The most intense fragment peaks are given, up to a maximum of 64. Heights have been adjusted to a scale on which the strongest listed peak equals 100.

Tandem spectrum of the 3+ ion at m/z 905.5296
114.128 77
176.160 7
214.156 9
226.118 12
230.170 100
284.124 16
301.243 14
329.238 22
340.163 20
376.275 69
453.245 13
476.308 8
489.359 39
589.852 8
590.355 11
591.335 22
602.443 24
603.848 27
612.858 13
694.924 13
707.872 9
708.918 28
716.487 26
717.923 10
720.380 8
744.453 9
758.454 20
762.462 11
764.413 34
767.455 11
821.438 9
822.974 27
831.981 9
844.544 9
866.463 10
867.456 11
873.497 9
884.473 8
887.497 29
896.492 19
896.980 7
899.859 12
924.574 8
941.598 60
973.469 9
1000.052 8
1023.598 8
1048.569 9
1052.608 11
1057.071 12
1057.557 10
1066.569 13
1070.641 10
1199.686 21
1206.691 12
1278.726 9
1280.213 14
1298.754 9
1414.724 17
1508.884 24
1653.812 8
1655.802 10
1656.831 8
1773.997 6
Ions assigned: no ion series assigned
Candidate sequences: unknown
Neutral mass: 2713.567 Da

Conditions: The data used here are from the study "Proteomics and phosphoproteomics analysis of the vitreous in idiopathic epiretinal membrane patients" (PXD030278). The sample was taken from Homo sapiens. Digest: trypsin. Precursors were fragmented using HCD; instrument: Orbitrap Exploris 480.